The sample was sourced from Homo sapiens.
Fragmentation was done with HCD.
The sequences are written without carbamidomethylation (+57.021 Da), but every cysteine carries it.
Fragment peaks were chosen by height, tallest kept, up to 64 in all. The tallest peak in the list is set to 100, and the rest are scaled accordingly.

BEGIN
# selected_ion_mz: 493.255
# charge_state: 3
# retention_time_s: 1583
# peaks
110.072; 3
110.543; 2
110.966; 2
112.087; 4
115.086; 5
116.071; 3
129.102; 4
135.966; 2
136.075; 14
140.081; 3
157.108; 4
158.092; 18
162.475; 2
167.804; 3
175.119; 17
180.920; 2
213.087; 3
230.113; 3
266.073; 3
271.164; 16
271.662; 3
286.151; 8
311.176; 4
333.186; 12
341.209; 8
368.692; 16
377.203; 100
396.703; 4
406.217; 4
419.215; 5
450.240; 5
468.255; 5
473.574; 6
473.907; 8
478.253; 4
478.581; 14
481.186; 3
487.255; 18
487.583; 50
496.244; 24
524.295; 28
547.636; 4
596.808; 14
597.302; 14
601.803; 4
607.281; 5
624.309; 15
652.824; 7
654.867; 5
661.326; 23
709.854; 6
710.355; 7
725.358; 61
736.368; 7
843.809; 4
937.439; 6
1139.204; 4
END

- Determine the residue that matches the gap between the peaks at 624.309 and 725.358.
  That is a gap of 101.049, so it matches threonine (T) (residue mass 101.048).

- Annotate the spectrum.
  112.087 = R-NH3 immonium, 136.075 = Y immonium, 157.108 = y1-H2O, 158.092 = y1-NH3, 175.119 = y1, 213.087 = PD internal, 230.113 = TQ internal, 271.164 = b4^2+, 286.151 = b2, 311.176 = b5-NH3^2+, 333.186 = y3, 368.692 = b6-NH3^2+, 377.203 = b6^2+, 419.215 = b7-NH3^2+, 468.255 = VRPD internal, 487.255 = precursor-H2O^3+, 487.583 = precursor-NH3^3+, 496.244 = y4, 524.295 = b4-NH3, 596.808 = y10^2+, 607.281 = y5-NH3, 624.309 = y5, 661.326 = y11^2+, 725.358 = y6, 736.368 = b6-NH3, 937.439 = y8

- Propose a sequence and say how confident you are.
  1. REVRPDTQYTGR - 99%

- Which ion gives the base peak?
  Assignment for m/z 377.203: b6^2+, i.e. the first 6 residues (REVRPD), charge 2+.

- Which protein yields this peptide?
  18S rRNA (guanine-N(7))-methyltransferase (BUD23, O43709), residues 264 to 275.

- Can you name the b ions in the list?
  b2, b4 and b6.